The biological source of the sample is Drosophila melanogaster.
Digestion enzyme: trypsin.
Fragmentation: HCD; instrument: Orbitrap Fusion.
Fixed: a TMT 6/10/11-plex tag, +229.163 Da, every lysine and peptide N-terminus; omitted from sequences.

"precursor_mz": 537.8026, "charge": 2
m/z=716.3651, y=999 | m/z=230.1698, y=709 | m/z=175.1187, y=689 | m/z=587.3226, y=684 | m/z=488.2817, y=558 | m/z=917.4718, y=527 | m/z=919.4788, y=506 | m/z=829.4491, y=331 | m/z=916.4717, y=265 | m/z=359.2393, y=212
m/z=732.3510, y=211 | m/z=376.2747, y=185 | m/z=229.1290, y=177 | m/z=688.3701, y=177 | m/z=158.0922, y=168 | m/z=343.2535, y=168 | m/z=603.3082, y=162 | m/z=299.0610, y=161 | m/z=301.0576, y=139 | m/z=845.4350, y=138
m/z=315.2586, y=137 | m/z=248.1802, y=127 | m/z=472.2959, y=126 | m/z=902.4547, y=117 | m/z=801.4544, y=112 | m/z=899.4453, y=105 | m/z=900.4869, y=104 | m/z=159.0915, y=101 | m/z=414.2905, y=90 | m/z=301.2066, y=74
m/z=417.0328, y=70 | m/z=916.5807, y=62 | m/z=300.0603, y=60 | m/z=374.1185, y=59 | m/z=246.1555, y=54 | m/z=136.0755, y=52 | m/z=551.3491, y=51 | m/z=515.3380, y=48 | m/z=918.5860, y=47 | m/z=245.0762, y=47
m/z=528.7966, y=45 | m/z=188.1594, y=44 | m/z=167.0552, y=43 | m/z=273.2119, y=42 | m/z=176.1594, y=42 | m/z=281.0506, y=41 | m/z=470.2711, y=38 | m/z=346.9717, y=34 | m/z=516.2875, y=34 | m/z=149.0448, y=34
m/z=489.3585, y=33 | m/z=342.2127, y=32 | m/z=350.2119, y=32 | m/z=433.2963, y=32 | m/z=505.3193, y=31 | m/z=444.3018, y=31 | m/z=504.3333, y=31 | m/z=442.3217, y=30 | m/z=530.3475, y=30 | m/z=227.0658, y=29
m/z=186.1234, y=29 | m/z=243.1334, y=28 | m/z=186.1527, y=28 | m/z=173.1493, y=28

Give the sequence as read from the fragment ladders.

The precursor at m/z 537.8026, charge 2+, has a neutral mass of 1073.591 Da.

The y series goes from the C-terminus, and its starting value is water plus a proton (19.018):
y1 175.1187: +156.1009 = R
y2 246.1555: +71.0368 = A
y3 359.2393: +113.0838 = L/I
y4 488.2817: +129.0424 = E
y5 603.3082: +115.0265 = D
y6 732.3510: +129.0428 = E
How far from the last y ion to MH+? 342.25 = L/I with the terminal +229.16

The b series is read from the N-terminus and starts from a proton (1.007):
b1 343.2535: +342.2462 = L/I with the terminal +229.16
b2 472.2959: +129.0424 = E
b3 587.3226: +115.0267 = D
b4 716.3651: +129.0425 = E
b5 829.4491: +113.0840 = L/I
b6 900.4869: +71.0378 = A
From the last b ion to the whole peptide (MH+ - H2O): 156.10 = R

The spectrum is assigned to IEDEIAR, calculated mass 1073.592 Da. Note that the steps do not separate L from I.

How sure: 99%
Ion assignments: 716.3651 b4 | 230.1698 cleaved tag | 175.1187 y1 | 587.3226 b3 | 488.2817 y4 | 829.4491 b5 | 359.2393 y3 | 732.3510 y6 | 229.1290 y2-NH3 | 688.3701 a4 | 158.0922 y1-NH3 | 343.2535 b1 | 603.3082 y5 | 315.2586 a1 | 472.2959 b2 | 801.4544 a5 | 900.4869 b6 | 374.1185 EDE internal | 246.1555 y2 | 245.0762 ED internal | 528.7966 p-H2O++ | 470.2711 y4-H2O | 342.2127 y3-NH3 | 444.3018 a2 | 227.0658 ED-H2O internal | 243.1334 EI internal